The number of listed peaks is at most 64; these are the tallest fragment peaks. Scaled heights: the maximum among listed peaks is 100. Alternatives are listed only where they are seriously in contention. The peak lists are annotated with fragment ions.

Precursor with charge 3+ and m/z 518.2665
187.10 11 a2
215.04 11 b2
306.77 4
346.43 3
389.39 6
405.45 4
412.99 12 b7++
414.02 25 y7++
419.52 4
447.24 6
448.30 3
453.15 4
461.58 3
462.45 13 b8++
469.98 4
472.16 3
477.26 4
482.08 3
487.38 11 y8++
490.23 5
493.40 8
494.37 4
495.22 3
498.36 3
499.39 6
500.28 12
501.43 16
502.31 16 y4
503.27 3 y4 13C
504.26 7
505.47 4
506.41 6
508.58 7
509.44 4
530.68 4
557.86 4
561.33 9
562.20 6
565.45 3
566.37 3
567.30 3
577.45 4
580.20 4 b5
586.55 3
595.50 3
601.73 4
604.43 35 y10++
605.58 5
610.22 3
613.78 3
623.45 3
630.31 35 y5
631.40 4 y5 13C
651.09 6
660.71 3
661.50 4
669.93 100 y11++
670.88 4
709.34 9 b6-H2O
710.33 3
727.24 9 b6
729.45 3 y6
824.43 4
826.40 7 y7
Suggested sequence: DVMFSFPVQIQNK
ID confidence: 0.99
Modifications: none; Calculated monoisotopic mass: 1551.7755 Da; Precursor mass error: +1.4 ppm; Cleavages seen: 7 of 12; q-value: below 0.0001; Source protein: Malate dehydrogenase (BEMITA_LOCUS5247, A0A7S5HG12); Position in protein: 282-294; Protein's organism: Bemisia tabaci; Observed mass: 1551.778 Da; Stretches of unproven order: D1-V2, F4-S5, I10-K13

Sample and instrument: The sample was taken from Bemisia tabaci. Experimental condition: material: whole adult insects; medium: cotton seedlings. The digest was prepared with trypsin. The mass spectrometer was LTQ Orbitrap Velos. Fragment tolerance: 0.5 m/z.